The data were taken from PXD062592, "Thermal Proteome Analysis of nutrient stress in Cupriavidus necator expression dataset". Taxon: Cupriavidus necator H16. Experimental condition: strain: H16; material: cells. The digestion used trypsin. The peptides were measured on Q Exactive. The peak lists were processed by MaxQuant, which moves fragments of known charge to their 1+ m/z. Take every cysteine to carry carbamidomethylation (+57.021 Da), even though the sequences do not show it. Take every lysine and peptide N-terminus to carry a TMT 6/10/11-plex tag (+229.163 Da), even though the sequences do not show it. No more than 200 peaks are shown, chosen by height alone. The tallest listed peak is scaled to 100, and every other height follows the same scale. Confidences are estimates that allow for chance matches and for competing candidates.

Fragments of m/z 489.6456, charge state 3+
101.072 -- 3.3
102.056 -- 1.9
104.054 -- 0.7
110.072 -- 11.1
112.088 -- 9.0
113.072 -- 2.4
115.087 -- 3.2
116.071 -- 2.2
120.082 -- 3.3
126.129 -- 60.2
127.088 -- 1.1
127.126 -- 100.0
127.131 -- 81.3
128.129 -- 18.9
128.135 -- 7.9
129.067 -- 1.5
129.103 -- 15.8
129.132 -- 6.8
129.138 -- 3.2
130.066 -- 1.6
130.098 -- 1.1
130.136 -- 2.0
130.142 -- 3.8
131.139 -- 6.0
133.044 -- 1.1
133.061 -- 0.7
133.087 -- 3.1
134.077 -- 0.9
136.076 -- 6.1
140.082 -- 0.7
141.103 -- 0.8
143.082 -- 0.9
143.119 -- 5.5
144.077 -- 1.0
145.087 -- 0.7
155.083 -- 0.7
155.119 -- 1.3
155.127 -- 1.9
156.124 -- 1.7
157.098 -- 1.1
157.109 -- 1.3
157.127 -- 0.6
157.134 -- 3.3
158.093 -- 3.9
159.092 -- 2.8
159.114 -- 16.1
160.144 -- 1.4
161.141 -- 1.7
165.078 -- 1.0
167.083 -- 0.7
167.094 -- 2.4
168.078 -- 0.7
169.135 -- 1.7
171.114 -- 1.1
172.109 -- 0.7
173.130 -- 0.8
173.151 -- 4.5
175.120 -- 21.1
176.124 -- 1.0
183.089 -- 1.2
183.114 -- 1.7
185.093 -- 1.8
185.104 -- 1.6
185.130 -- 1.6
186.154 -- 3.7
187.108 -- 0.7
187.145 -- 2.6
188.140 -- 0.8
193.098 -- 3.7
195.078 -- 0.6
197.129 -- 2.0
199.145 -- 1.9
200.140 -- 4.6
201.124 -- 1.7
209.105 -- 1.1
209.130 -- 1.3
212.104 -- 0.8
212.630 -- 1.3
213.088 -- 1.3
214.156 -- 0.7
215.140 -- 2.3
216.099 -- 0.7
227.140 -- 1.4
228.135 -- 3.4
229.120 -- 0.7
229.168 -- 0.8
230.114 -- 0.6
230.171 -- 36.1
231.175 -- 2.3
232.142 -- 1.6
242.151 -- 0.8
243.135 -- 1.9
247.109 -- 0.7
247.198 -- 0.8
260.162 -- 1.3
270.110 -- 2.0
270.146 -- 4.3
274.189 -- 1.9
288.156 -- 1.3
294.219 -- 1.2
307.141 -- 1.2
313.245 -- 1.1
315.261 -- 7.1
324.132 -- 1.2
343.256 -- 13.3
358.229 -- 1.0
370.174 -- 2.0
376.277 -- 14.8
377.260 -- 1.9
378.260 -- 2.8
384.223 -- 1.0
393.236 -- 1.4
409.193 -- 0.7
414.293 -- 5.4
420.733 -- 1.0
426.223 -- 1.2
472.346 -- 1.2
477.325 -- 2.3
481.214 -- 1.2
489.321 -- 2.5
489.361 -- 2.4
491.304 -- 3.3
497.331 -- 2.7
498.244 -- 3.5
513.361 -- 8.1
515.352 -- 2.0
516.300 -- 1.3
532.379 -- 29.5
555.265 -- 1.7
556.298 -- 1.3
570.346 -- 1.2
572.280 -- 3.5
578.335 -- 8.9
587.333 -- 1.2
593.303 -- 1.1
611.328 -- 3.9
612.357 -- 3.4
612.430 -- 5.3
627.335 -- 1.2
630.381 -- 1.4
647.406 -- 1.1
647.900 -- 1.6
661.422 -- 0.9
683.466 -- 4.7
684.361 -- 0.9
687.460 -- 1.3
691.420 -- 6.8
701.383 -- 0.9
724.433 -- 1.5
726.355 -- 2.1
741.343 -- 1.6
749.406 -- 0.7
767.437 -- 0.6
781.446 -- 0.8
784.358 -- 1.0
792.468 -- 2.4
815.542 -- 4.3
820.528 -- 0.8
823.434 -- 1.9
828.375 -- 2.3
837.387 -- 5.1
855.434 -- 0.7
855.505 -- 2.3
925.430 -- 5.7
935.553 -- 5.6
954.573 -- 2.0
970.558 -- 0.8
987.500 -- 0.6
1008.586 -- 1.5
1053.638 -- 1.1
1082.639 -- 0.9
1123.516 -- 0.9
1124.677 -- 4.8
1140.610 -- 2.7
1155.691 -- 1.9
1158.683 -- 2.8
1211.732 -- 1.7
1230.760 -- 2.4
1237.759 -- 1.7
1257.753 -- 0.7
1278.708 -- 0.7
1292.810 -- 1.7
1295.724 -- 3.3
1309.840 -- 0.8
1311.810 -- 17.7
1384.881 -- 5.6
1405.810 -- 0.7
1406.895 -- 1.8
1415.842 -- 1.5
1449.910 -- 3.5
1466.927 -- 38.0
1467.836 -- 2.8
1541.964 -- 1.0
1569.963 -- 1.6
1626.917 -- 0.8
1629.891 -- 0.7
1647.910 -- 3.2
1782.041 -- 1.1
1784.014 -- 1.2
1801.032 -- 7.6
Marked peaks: 175.120 (y1 +R), 532.379 (y2 +K), 647.406 (y3 +D), 855.505 (y5 +AH), 954.573 (y6 +V), 1053.638 (y7 +V), 1124.677 (y8 +A), 343.256 (b1 +I), 414.293 (b2 +A), 513.361 (b3 +V), 612.430 (b4 +V), 683.466 (b5 +A), 820.528 (b6 +H), 935.553 (b7 +D), 1292.810 (b8 +K), 157.109 (y1-H2O), 158.093 (y1-NH3), 515.352 (y2-NH3), 630.381 (y3-NH3), 767.437 (y4-NH3), 384.223 (y4-NH3^2), 315.261 (a1), 1466.927 (prec), 324.132 (internal AHD), 110.072 (imm(H)), 112.088 (imm(R-NH3)), 230.171 (cleaved tag), 126.129 (reporter ion), 127.126 (reporter ion), 127.131 (reporter ion), 128.129 (reporter ion), 128.135 (reporter ion), 129.132 (reporter ion), 129.138 (reporter ion), 130.136 (reporter ion), 130.142 (reporter ion), 131.139 (reporter ion), 176.124 (y1 iso1), 231.175 (cleaved tag iso1)
Sequence: IAVVAHDKR (high)
PTMs: only the fixed ones | Formula: C60[13C]8H117N17[15N]2O16 | Intensity explained: 59% | Backbone bonds with an ion: 8 of 8 | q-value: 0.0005 | Protein match: Transcription termination/antitermination protein NusA (nusA, Q0K9B8) | Residues whose order the peaks leave open: none